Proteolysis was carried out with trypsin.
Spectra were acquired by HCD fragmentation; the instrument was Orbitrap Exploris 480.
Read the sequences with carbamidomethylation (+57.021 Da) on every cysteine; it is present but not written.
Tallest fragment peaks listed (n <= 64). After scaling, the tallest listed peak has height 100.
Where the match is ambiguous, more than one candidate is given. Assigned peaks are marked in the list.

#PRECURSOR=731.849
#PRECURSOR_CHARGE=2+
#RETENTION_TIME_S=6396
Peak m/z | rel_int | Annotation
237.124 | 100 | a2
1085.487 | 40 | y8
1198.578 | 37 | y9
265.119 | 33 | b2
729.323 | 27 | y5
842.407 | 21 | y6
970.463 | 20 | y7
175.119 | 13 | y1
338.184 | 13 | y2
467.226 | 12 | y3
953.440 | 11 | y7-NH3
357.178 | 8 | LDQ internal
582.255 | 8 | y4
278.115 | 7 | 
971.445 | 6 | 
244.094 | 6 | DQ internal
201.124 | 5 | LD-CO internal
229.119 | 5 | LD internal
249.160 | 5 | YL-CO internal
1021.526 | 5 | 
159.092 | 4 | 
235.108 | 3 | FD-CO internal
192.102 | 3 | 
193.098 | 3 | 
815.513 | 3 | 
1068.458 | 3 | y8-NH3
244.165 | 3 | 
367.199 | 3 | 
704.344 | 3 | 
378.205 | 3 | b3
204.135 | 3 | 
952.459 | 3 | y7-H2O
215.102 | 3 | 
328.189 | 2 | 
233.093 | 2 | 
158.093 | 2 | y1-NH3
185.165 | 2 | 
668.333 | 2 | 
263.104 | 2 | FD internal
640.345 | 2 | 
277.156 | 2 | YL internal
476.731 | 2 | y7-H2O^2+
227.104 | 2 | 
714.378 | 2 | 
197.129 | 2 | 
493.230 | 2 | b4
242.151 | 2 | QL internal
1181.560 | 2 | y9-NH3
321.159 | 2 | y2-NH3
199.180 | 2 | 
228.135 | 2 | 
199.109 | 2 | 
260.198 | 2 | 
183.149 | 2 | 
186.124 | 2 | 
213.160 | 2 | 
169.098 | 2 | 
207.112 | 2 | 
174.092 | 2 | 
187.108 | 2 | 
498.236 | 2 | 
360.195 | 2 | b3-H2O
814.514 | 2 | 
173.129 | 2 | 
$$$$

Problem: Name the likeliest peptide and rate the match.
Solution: TYLDQLFDEYR (0.99)

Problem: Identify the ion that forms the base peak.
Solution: Identity of m/z 237.124: a2 - the first 2 residues (TY), charge 1+, minus CO.

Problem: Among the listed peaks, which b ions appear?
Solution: b2, b3 and b4.

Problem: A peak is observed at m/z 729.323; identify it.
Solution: What appears at m/z 729.323 is y5, namely the last 5 residues (FDEYR), charge 1+.